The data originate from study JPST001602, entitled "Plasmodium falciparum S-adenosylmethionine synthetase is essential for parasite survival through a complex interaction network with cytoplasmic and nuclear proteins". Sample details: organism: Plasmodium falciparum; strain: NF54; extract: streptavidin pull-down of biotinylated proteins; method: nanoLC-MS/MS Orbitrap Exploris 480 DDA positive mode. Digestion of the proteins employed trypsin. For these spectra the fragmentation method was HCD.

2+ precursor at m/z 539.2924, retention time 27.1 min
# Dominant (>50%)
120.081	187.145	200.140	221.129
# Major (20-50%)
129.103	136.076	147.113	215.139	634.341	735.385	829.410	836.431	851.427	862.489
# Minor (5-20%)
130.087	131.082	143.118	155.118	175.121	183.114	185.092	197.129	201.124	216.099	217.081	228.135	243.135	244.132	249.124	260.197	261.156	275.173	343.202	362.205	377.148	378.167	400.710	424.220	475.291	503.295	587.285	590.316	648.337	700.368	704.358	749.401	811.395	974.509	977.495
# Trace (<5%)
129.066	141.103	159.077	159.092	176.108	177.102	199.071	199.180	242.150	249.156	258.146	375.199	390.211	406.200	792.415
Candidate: AGITTMLNTR
P(correct): 90%
Mods: none
Formula: C44H80N14O15S
Monoisotopic mass: 1076.5648 Da
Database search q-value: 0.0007
Neutral mass: 1076.570 Da
Labelled peaks: 175.121 [y1] | 390.211 [y3] | 503.295 [y4] | 634.341 [y5] | 735.385 [y6] | 836.431 [y7] | 129.066 [b2] | 242.150 [b3] | 343.202 [b4]
Probably mixed in: TFELYYNK [z=2] - 147.113 [y1] | 249.124 [b2] | 261.156 [y2] | 378.167 [b3] | 424.220 [y3] | 587.285 [y4] | 700.368 [y5] | 829.410 [y6]